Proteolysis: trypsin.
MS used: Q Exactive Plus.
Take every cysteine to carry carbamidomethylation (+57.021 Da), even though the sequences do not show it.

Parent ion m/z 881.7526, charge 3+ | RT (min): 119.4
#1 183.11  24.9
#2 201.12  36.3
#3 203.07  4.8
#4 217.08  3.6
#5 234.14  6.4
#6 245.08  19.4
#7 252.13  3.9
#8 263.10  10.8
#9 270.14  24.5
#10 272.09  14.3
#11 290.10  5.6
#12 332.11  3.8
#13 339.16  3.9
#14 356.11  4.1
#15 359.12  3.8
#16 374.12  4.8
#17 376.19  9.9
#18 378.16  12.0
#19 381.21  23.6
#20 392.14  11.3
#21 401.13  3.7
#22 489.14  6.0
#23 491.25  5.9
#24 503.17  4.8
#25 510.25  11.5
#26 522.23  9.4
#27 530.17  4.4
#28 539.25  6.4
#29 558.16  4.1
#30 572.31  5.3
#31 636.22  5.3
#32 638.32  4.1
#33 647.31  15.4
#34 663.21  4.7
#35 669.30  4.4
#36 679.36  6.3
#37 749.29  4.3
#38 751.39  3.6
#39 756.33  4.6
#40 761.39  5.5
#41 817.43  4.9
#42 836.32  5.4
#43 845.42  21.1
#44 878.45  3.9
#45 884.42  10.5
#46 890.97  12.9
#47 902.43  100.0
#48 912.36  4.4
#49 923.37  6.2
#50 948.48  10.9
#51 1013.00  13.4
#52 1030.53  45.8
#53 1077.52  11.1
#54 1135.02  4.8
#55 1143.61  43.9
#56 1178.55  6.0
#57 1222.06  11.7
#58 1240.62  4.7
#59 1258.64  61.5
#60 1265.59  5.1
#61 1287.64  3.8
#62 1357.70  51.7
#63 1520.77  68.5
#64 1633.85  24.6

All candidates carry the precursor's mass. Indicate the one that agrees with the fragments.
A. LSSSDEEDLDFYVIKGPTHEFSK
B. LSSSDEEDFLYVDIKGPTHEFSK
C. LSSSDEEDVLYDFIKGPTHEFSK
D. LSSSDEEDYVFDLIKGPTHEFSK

Answer B: LSSSDEEDFLYVDIKGPTHEFSK. The matched b and y ions number 18 for A, 24 for B, 18 for C and 18 for D.

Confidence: 0.99
Peak labels: 183.11 [b2-H2O], 201.12 [b2], 203.07 [SD internal], 217.08 [DE-CO internal], 234.14 [y2], 245.08 [DE internal], 263.10 [DF internal], 270.14 [b3-H2O], 272.09 [SSD-H2O internal], 290.10 [SSD internal], 332.11 [SDE internal], 356.11 [DEE-H2O internal], 374.12 [DEE internal], 376.19 [DFL internal], 378.16 [YVD internal], 381.21 [y3], 392.14 [EDF internal], 489.14 [DEED internal], 491.25 [LYVD internal], 510.25 [y4], 539.25 [DFLY internal], 572.31 [y10^2], 647.31 [y5], 679.36 [y12^2], 817.43 [y14^2], 845.42 [y7], 884.42 [y8-H2O], 890.97 [y15^2], 902.43 [y8], 948.48 [y16^2], 1013.00 [y17^2], 1030.53 [y9], 1077.52 [y18^2], 1135.02 [y19^2], 1143.61 [y10], 1178.55 [y20^2], 1222.06 [y21^2], 1240.62 [y11-H2O], 1258.64 [y11], 1265.59 [y22^2], 1357.70 [y12], 1520.77 [y13], 1633.85 [y14]